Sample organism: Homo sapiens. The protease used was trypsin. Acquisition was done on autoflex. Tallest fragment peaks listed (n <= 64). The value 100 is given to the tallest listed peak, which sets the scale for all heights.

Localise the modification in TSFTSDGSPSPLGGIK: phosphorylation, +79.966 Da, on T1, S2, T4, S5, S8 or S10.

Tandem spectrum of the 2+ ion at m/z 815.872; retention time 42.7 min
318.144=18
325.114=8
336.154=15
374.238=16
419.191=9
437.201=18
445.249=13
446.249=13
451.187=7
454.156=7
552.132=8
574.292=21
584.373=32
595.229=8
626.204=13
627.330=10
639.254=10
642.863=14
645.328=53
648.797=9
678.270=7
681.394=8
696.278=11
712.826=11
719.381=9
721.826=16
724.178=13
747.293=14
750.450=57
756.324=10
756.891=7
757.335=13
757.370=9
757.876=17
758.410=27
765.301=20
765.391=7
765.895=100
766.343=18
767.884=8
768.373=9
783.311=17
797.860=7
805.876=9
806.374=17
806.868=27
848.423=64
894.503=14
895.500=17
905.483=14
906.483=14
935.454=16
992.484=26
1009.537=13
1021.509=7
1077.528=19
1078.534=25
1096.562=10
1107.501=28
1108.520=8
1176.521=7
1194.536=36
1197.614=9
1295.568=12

Ion evidence (b8 at 783.311 and y8 at 848.423) fits S10, not S8. A fit to y8 at 848.423, y10 at 992.484 and y11 at 1107.501 is obtained with S10 and not with S5. A fit to y8 at 848.423, y11 at 1107.501 and y12 at 1194.536 is obtained with S10 and not with T4. S10 carries the modification: TSFTSDGSPS[+79.9663]PLGGIK.

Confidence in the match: 99%
Peaks accounted for: b3-18 = 318.144, b3 = 336.154, y4 = 374.238, b4-18 = 419.191, b4 = 437.201, y6 = 584.373, b6 = 639.254, b7-18 = 678.270, b7 = 696.278, y14-18^2+ = 712.826, y14^2+ = 721.826, y8-98 = 750.450, b8-18 = 765.301, b8 = 783.311, parent-18^2+ = 806.868, y8 = 848.423, y10-98 = 894.503, y9 = 935.454, y10 = 992.484, y12-98 = 1096.562, y11 = 1107.501, y12-18 = 1176.521, y12 = 1194.536, y13-98 = 1197.614